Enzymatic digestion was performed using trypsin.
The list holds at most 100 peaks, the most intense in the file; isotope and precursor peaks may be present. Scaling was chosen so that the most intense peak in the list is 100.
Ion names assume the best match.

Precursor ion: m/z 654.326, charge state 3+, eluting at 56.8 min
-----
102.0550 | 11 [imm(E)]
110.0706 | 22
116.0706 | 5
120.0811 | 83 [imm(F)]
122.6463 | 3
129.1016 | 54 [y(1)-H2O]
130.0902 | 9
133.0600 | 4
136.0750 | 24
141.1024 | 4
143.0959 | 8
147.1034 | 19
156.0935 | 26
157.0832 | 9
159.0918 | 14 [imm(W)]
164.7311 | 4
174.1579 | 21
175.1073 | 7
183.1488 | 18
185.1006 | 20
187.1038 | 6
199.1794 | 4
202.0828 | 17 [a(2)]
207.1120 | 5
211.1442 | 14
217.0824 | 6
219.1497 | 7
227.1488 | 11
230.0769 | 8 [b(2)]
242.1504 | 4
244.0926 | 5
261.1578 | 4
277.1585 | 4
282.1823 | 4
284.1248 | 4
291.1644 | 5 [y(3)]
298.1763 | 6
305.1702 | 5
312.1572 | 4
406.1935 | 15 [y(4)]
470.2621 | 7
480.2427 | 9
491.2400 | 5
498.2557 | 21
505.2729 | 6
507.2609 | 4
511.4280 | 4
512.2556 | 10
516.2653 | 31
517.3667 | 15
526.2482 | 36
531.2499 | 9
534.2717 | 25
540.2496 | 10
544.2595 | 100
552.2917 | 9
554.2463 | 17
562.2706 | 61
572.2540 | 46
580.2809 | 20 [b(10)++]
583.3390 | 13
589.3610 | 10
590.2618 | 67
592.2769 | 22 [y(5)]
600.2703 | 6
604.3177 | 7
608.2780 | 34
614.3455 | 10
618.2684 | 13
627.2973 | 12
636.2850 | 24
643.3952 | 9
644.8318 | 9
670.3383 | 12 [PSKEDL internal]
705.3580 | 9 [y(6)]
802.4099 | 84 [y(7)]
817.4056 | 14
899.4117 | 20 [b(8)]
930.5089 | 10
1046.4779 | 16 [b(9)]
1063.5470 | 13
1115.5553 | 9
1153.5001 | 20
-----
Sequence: NDPSKEDLFLPIWN(deam)GSK
Posterior probability: 98%
Also possible: none
Monoisotopic mass: 1959.9578 Da; Bonds covered: 8 of 16; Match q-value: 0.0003